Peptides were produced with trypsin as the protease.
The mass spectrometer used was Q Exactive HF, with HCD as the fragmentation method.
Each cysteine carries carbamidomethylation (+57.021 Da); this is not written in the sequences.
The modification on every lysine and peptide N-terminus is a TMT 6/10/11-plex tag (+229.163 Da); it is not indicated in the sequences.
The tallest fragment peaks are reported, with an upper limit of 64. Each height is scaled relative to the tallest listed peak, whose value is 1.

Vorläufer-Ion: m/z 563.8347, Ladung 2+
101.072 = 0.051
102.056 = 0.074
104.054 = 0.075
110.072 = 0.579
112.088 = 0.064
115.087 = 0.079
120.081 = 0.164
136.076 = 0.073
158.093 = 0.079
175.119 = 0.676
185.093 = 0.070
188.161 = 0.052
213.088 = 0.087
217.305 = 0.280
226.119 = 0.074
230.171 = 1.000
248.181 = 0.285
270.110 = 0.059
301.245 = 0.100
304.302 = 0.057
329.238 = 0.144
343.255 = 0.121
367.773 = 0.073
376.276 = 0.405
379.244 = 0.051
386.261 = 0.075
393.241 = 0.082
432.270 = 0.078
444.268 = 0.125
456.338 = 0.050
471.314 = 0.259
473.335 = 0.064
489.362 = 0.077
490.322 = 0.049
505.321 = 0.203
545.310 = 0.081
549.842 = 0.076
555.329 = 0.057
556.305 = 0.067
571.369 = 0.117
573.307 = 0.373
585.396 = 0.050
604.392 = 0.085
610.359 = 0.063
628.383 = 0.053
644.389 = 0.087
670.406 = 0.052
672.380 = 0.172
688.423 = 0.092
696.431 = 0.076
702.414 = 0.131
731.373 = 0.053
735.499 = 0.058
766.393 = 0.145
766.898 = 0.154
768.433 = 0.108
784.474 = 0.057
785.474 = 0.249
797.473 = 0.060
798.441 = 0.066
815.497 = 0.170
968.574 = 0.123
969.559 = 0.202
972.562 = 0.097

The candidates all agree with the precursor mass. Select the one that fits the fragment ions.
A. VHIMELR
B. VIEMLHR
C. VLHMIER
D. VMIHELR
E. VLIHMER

VIEMLHR, option B. Series b and y, matched ions: 3 for A, 7 for B, 3 for C, 3 for D and 3 for E.

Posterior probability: 95%
Matched peaks:
- 175.119: y1 +R
- 556.305: y4 +MLH
- 798.441: y6 +IE
- 329.238: b1 +V
- 571.369: b3 +IE
- 702.414: b4 +M
- 815.497: b5 +L
- 158.093: y1-NH3
- 797.473: b5-H2O
- 301.245: a1
- 555.329: parent-NH3^2+
- 102.056: Imm-E
- 104.054: Imm-M
- 110.072: Imm-H
- 112.088: Imm-R-NH3
- 230.171: tag ion